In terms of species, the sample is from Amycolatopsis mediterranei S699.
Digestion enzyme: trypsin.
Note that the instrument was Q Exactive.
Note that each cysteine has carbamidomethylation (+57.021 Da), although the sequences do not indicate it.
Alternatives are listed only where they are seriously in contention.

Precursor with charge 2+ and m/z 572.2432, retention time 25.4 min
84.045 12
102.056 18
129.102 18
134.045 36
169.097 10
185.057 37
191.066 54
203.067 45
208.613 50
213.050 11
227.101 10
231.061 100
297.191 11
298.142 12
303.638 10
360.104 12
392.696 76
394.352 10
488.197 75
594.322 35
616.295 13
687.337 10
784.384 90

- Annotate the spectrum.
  [(84.045, "immonium E-18"), (102.056, "immonium E"), (134.045, "y1"), (169.097, "int PA"), (191.066, "y2"), (203.067, "a2"), (213.050, "b2-18"), (227.101, "int EP"), (231.061, "b2"), (297.191, "int PAK"), (298.142, "int EPA"), (360.104, "b3"), (392.696, "y8^2"), (488.197, "y5"), (594.322, "int PAKPAE"), (616.295, "y6"), (687.337, "y7"), (784.384, "y8")]

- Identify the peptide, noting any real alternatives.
  DDEPAKPAEGD (confident, 99%)

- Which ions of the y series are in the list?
  y1, y2, y5, y6, y7 and y8.

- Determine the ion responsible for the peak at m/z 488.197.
  The signal at m/z 488.197 is annotated y5: the last 5 residues (PAEGD), charge 1+.

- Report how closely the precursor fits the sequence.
  Error in ppm: -0.8 (calculated m/z 572.2437).

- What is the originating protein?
  Polyribonucleotide nucleotidyltransferase (pnp, A0A9R0UBP2), residues 729 to 739.